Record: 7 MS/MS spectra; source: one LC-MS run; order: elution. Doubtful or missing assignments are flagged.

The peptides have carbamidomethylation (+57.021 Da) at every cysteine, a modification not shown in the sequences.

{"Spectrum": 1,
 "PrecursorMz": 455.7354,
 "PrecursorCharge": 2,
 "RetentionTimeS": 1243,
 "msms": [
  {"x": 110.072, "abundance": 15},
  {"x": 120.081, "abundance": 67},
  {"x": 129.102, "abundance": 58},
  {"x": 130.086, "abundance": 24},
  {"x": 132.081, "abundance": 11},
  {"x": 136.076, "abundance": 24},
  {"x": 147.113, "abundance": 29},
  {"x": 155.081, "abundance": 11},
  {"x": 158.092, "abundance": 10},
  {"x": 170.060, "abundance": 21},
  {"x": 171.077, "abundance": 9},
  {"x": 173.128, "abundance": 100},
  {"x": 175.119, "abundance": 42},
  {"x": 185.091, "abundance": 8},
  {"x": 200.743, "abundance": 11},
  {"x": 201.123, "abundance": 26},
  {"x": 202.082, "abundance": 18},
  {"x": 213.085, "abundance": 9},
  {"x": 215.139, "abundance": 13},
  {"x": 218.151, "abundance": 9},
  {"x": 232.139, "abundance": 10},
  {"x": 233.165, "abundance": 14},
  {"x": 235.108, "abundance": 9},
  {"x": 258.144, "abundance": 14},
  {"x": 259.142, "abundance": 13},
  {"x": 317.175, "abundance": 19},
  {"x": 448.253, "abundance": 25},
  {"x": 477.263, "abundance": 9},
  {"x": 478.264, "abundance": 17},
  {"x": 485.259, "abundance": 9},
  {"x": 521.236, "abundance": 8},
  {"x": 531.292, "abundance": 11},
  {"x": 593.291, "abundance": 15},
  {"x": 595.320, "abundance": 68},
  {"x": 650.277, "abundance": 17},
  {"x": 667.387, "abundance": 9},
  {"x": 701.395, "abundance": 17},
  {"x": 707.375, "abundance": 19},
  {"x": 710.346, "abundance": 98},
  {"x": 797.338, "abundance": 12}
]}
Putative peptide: SLDFATTR (medium)
Observed mass: 909.456 Da
Fragment assignments: 120.081 -> immonium F, 158.092 -> y1-NH3, 173.128 -> a2, 175.119 -> y1, 201.123 -> b2, 259.142 -> y2-NH3, 448.253 -> y4, 595.320 -> y5, 710.346 -> y6

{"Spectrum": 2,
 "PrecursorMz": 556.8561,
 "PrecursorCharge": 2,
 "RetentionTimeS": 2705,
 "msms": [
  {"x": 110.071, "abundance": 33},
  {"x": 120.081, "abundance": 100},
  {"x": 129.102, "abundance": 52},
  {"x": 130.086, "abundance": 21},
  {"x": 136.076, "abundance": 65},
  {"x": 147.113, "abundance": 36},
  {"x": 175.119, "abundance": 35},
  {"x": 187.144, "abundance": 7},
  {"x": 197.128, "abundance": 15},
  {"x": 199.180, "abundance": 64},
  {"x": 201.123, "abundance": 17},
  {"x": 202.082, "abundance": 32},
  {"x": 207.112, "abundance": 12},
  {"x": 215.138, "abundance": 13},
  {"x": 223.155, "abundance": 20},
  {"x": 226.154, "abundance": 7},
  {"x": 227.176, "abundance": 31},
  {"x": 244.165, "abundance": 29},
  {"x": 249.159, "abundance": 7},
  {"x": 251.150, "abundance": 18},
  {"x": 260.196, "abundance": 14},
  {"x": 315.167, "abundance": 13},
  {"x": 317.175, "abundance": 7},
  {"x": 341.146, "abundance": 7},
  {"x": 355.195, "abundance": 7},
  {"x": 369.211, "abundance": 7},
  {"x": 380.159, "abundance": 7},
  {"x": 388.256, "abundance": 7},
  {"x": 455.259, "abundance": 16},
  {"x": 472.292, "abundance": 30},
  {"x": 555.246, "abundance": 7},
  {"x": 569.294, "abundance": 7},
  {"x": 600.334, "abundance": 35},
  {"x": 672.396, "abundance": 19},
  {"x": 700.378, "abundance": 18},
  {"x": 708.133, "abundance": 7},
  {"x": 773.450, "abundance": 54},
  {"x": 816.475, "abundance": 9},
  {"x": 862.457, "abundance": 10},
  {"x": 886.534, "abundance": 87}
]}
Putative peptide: IIITTVPSLR (fairly high)
Modifications: none
Molecular formula: C51H93N13O14
Calculated mass: 1111.6965 Da
Precursor error: +1.0 ppm
Observed mass: 1111.698 Da
Fragment assignments: 175.119 -> y1, 199.180 -> a2, 227.176 -> b2, 455.259 -> y4-NH3, 472.292 -> y4, 773.450 -> y7, 886.534 -> y8

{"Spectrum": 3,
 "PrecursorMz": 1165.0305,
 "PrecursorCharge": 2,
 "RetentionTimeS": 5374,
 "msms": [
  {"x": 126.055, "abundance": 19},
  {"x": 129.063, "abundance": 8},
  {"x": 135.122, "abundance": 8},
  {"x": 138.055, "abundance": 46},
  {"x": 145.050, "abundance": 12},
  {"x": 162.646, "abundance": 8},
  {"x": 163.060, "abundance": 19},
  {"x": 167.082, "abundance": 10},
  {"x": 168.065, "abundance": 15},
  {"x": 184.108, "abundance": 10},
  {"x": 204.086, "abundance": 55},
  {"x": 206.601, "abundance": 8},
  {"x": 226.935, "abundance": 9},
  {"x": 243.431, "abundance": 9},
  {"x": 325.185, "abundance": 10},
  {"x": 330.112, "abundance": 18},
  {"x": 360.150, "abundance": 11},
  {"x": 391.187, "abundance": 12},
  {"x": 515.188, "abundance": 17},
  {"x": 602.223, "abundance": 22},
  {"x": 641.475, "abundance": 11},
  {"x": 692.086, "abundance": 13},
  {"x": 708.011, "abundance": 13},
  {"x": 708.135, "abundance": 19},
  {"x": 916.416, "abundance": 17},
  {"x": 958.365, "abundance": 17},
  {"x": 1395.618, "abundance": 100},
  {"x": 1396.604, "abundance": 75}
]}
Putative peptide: QMSANSTTLPLNIECFMDEK (low)
Observed mass: 2328.046 Da
Fragment assignments: 325.185 -> internal-PLN, 330.112 -> b3-NH3, 360.150 -> internal-SANS, 391.187 -> y3, 515.188 -> b5-NH3, 602.223 -> b6-NH3, 916.416 -> b9-H2O, 958.365 -> y7, 1395.618 -> y11

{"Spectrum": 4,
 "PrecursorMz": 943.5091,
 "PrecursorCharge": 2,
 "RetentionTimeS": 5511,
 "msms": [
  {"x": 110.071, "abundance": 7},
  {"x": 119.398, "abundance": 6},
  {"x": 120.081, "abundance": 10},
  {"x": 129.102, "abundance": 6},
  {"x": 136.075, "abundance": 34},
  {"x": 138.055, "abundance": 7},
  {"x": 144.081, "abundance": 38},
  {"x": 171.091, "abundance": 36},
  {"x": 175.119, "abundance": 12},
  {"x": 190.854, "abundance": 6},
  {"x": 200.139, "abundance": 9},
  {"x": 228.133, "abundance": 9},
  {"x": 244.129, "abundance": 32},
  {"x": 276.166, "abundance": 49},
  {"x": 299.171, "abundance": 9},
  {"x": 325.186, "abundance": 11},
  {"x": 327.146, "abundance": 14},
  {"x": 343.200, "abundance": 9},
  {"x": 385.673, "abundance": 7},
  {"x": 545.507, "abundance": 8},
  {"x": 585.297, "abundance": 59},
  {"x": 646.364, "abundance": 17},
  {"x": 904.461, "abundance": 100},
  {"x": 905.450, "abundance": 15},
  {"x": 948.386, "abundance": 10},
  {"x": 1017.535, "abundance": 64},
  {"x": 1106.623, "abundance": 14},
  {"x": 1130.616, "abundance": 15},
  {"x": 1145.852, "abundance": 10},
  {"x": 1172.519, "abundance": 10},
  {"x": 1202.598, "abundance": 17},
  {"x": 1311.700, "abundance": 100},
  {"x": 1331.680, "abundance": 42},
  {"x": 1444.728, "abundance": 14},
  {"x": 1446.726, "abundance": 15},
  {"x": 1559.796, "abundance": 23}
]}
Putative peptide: ITQVIEFSVNGLPPDTR (fairly high)
Modifications: none
Molecular formula: C84H136N22O27
Calculated mass: 1884.9945 Da
Precursor error: +4.8 ppm
Observed mass: 1885.004 Da
Fragment assignments: 120.081 -> immonium F, 175.119 -> y1, 276.166 -> y2, 325.186 -> b3-H2O, 343.200 -> b3, 585.297 -> y5, 1202.598 -> y11, 1331.680 -> y12, 1444.728 -> y13

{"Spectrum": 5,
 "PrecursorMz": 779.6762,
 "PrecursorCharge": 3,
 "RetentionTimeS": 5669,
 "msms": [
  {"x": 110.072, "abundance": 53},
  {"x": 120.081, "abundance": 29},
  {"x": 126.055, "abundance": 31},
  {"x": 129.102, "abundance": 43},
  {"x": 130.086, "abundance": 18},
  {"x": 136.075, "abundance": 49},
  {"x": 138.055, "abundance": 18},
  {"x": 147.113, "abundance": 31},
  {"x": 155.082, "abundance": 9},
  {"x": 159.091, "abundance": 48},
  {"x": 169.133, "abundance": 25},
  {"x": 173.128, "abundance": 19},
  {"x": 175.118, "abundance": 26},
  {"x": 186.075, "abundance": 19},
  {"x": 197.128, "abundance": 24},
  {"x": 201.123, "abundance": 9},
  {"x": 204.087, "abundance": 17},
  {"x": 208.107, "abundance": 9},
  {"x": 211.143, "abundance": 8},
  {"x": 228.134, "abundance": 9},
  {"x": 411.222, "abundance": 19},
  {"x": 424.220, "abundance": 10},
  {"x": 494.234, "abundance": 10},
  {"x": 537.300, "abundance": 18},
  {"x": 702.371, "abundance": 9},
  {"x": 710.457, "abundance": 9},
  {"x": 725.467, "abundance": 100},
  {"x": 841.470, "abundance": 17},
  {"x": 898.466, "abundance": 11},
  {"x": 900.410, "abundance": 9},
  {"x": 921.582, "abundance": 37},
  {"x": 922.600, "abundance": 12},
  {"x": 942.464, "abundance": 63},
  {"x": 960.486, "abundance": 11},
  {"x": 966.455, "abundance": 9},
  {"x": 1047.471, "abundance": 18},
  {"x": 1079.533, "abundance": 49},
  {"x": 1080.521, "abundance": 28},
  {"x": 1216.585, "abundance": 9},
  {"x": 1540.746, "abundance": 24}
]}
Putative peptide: unassigned
Observed mass: 2336.007 Da

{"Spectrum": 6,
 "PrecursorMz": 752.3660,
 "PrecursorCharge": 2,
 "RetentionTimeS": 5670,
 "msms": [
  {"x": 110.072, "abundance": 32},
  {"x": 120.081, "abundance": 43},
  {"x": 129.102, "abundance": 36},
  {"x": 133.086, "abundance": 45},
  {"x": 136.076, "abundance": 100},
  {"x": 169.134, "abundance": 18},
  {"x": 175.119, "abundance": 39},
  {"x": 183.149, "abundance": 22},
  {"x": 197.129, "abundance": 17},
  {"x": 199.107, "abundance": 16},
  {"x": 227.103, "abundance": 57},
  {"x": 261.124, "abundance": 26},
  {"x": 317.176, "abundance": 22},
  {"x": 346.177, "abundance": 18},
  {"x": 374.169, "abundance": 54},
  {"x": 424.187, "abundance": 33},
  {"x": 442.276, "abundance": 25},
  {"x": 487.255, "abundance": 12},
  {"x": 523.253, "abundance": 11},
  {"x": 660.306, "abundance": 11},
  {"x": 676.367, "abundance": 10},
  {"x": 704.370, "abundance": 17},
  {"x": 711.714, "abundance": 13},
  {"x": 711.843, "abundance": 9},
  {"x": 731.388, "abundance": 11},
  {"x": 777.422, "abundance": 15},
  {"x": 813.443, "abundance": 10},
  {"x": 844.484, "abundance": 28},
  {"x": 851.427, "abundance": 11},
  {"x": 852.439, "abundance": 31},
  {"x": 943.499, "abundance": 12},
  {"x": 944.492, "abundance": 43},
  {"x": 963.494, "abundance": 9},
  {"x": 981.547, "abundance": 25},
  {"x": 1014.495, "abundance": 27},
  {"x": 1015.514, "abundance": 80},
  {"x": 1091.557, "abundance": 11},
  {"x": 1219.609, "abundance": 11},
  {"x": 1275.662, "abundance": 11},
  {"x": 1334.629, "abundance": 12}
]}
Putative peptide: unidentified
Observed mass: 1502.717 Da

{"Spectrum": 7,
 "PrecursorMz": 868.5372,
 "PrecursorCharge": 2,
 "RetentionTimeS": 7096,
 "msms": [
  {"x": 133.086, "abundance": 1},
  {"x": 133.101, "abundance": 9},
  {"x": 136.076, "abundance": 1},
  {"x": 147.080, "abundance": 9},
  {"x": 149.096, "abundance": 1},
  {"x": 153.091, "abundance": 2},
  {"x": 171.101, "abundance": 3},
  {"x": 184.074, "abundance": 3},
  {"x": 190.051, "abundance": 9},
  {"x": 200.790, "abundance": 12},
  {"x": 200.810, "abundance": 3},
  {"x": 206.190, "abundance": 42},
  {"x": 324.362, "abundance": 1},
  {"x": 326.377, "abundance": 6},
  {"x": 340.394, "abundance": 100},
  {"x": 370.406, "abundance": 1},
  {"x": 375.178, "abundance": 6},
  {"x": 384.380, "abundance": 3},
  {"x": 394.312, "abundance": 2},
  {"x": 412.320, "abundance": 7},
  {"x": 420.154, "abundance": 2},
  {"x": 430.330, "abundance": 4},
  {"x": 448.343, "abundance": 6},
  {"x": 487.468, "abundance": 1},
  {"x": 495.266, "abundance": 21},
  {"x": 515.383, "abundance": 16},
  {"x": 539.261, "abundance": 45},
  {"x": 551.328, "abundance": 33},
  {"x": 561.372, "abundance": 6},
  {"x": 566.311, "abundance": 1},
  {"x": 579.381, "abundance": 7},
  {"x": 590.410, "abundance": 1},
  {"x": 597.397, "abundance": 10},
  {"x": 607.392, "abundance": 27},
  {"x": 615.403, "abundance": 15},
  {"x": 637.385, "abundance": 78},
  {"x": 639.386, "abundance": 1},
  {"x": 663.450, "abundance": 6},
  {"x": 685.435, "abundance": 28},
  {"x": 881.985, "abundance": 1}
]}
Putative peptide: QIRLAGIQGLQGVVRK (low)
Observed mass: 1735.060 Da
Fragment assignments: 639.386 -> b6

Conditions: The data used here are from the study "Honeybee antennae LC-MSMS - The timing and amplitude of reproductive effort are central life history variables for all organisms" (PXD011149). Sample origin: Apis mellifera. The protease used was trypsin. MS instrument: Q Exactive.